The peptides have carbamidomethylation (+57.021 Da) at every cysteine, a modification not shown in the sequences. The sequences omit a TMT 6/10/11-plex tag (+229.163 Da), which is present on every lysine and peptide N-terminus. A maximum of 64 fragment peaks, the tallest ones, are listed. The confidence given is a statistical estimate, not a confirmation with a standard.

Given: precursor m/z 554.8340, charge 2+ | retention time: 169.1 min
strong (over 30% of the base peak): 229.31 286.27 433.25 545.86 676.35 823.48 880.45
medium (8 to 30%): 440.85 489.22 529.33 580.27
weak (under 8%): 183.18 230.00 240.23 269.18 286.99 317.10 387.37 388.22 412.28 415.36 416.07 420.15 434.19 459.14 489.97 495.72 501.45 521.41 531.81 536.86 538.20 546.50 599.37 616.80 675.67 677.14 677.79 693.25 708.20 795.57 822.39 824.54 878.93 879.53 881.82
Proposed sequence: SVLFFGPL, 99%
Monoisotopic mass: 1107.6531 Da
Precursor mass error: +0.3 ppm
Share of listed intensity explained: 83%
Species: Paratrimastix pyriformis
Neutral mass: 1107.653 Da
Specificity: one end was not made by the enzyme
Peak identities:
880.45 → b6
676.35 → b4
823.48 → b5
433.25 → y4
229.31 → y2
286.27 → y3
545.86 → parent-H2O 2+
529.33 → b3
580.27 → y5
824.54 → b5 isotope
434.19 → y4 isotope
795.57 → a5
693.25 → y6

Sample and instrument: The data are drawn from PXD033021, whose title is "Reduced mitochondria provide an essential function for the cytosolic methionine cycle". Source organism: Paratrimastix pyriformis. Recorded for this sample: material: cells; tmt channels: differential centrifugation subcellular fractions (LOPIT). Digestion: trypsin. Acquisition: CID on Orbitrap Fusion. The fragment scans are low resolution (about ±0.5 m/z).